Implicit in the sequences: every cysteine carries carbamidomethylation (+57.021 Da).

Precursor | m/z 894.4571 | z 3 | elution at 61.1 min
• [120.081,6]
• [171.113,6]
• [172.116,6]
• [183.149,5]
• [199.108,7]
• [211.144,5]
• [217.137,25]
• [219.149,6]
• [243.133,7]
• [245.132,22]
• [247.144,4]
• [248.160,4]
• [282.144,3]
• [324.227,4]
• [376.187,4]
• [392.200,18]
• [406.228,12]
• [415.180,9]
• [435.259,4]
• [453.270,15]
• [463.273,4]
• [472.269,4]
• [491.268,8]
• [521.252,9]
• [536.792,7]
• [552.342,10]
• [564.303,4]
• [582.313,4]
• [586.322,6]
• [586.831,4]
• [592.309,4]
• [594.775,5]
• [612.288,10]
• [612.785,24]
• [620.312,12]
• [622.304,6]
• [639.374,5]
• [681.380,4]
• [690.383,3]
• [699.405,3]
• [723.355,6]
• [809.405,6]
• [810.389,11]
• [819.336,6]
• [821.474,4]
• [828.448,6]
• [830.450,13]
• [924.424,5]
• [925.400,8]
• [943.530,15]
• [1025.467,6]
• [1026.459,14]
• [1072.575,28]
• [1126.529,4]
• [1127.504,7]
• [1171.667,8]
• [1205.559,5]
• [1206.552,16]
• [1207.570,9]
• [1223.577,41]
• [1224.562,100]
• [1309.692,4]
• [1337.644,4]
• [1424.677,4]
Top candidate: MLFVEPILEVSSLPTTNSTTN(deam)SATK
Certainty: confident, 99%
PTMs: deamidation on N21; Molecular formula: C117H193N27O42S; Monoisotopic mass: 2680.3517 Da; Cleavages seen: 17 of 24; Protein: Plasma protease C1 inhibitor (SERPING1, P05155); Precursor neutral mass: 2680.349 Da; Residues the ladder does not order: M1-L2, P6-I7, V10-L13, S22-A23, T24-K25
Fragment assignments: immonium F (120.08); internal-PT-CO (171.11); internal-PI-CO (183.15); internal-PT (199.11); internal-PI (211.14); a2+ (217.14); internal-FV-CO (219.15); internal-LE (243.13); b2+ (245.13); internal-FV (247.14); y2+ (248.16); internal-PIL (324.23); internal-FVE (376.19); b3+ (392.20); y4+ (406.23); internal-EPIL (453.27); a4+ (463.27); b4+ (491.27); y5+ (521.25); internal-PILEV (552.34); y12++ (612.29); b5+ (620.31); y6+ (622.30); internal-PILEVS (639.37); y7+ (723.36); y8+ (810.39); b7+ (830.45); y9+ (924.42); b8+ (943.53); y10+ (1025.47); b9+ (1072.58); y11+ (1126.53); y12-H2O+ (1205.56); y12-NH3+ (1206.55); y12+ (1223.58)

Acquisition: Origin (species): Homo sapiens. The peptides come from proteins digested with trypsin. Fragmentation technique: HCD.